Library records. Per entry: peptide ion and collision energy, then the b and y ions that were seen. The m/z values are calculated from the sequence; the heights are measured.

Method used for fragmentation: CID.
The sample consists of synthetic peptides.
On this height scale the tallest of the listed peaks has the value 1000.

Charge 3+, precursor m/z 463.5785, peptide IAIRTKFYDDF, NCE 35
612.325 : 1000 "b10++"
602.803 : 452 "y9++"
638.322 : 428 "y10++"
555.361 : 190 "b5+"
166.086 : 107 "y1+"
454.314 : 107 "b4+"
185.128 : 71 "b2+"
497.298 : 60 "b8++"
546.261 : 48 "y8++"
281.113 : 36 "y2+"
396.140 : 36 "y3+"
415.766 : 24 "b7++"
417.687 : 24 "y6++"
559.203 : 24 "y4+"
342.232 : 12 "b6++"

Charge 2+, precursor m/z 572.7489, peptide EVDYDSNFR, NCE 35
638.289 : 1000 "y5+"
523.262 : 510 "y4+"
916.380 : 410 "y7+"
801.353 : 250 "y6+"
458.693 : 230 "y7++"
322.187 : 210 "y2+"
436.230 : 170 "y3+"
401.180 : 90 "y6++"
229.118 : 70 "b2+"
507.209 : 50 "b4+"
622.235 : 50 "b5+"
175.119 : 40 "y1+"
344.145 : 20 "b3+"
508.228 : 20 "y8++"
709.268 : 10 "b6+"
823.310 : 10 "b7+"
970.379 : 10 "b8+"

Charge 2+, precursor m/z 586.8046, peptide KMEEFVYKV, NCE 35
927.428 : 1000 "b7+"
764.365 : 550 "b6+"
1044.507 : 520 "y8+"
913.467 : 240 "y7+"
409.245 : 190 "y3+"
246.181 : 170 "y2+"
655.381 : 120 "y5+"
518.228 : 110 "b4+"
1055.523 : 110 "b8+"
528.265 : 100 "b8++"
508.313 : 90 "y4+"
784.424 : 90 "y6+"
522.757 : 70 "y8++"
665.296 : 60 "b5+"
389.185 : 50 "b3+"
260.143 : 30 "b2+"
392.716 : 30 "y6++"
464.218 : 30 "b7++"
328.194 : 10 "y5++"

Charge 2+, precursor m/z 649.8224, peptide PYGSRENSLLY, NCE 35
559.285 : 1000 "b10++"
502.743 : 740 "b9++"
1004.480 : 520 "b9+"
295.165 : 170 "y2+"
1038.521 : 150 "y9+"
446.201 : 130 "b8++"
1117.564 : 110 "b10+"
402.685 : 100 "b7++"
804.363 : 90 "b7+"
891.396 : 80 "b8+"
561.278 : 70 "b5+"
261.123 : 50 "b2+"
690.321 : 50 "b6+"
1201.585 : 30 "y10+"
318.145 : 20 "b3+"
408.249 : 20 "y3+"
601.296 : 20 "y10++"

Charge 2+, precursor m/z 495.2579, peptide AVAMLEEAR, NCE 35
819.403 : 1000 "y7+"
617.325 : 580 "y5+"
504.241 : 480 "y4+"
486.274 : 370 "b5+"
410.205 : 340 "y7++"
748.366 : 320 "y6+"
375.199 : 220 "y3+"
242.150 : 190 "b3+"
171.113 : 180 "b2+"
373.190 : 170 "b4+"
615.317 : 100 "b6+"
246.156 : 80 "y2+"
815.397 : 80 "b8+"
459.739 : 70 "y8++"
744.360 : 70 "b7+"
175.119 : 60 "y1+"

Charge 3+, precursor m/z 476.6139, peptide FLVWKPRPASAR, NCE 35
584.341 : 1000 "y10++"
534.807 : 590 "y9++"
261.160 : 140 "b2+"
377.720 : 120 "y7++"
441.767 : 120 "y8++"
640.883 : 60 "y11++"
464.282 : 30 "b7++"
501.278 : 30 "y5+"
360.228 : 20 "b3+"
546.307 : 10 "b4+"

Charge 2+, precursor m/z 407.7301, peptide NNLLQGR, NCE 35
473.283 : 1000 "y4+"
583.320 : 974 "b5+"
342.177 : 631 "b3+"
586.367 : 553 "y5+"
360.199 : 421 "y3+"
229.093 : 408 "b2+"
455.261 : 211 "b4+"
232.140 : 184 "y2+"
175.119 : 79 "y1+"
700.410 : 66 "y6+"
350.709 : 53 "y6++"
293.687 : 26 "y5++"
640.341 : 13 "b6+"